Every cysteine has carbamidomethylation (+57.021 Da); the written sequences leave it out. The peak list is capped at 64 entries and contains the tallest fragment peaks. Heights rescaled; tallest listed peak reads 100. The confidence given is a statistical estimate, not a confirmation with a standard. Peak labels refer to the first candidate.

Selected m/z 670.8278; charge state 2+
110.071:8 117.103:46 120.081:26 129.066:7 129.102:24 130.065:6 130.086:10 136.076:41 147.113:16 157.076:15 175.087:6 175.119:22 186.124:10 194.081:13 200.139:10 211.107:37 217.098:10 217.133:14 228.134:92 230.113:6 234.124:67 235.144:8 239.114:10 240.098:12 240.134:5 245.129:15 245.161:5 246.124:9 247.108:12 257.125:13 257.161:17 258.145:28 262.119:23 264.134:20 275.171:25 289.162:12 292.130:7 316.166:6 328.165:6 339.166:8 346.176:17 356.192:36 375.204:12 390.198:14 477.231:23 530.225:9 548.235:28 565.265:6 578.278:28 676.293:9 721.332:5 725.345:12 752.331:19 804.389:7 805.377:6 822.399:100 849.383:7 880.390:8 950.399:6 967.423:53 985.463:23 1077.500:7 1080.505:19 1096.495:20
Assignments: 147.113 = y1 +K; 275.171 = y2 +Q; 390.198 = y3 +D; 477.231 = y4 +S; 578.278 = y5 +T; 725.345 = y6 +F; 822.399 = y7 +P; 985.463 = y8 +Y; 228.134 = b2 +VQ; 356.192 = b3 +Q; 129.102 = y1-18; 130.086 = y1-17; 257.161 = y2-18; 258.145 = y2-17; 804.389 = y7-18; 805.377 = y7-17; 1096.495 = y9-17; 211.107 = b2-17; 339.166 = b3-17; 200.139 = a2; 217.133 = PF-28 internal; 245.129 = PF internal; 257.125 = QQ internal; 264.134 = QY-28 internal; 292.130 = QY internal; 328.165 = PFT-18 internal; 346.176 = PFT internal; 548.235 = PFTSD internal; 676.293 = PFTSDQ internal; 120.081 = imm(F); 136.076 = imm(Y)
Interpretation: VQQYPFTSDQK (prob. 0.99)
Mods: none
Monoisotopic mass: 1339.6408 Da
Mass error: +0.2 ppm
Share of listed intensity explained: 61%
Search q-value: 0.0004
Protein match: Replication factor C subunit 3 (LOC118276101, A0A2H1VET7)
Position in protein: 235-245
Taxon: Spodoptera frugiperda
Order not fixed by the main ion series: V1-Q2

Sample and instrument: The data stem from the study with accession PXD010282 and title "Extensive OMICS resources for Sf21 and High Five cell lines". The study covers Spodoptera frugiperda and Trichoplusia ni. Sample details: strain: Sf21; material: cells; extract: tryptic peptides, high pH reversed-phase prefractionated; method: MaxQuant Andromeda peak list, HCD FTMS. Enzymatic digestion was performed using trypsin. Fragment peaks have been charge-reduced to 1+ wherever their charge could be determined.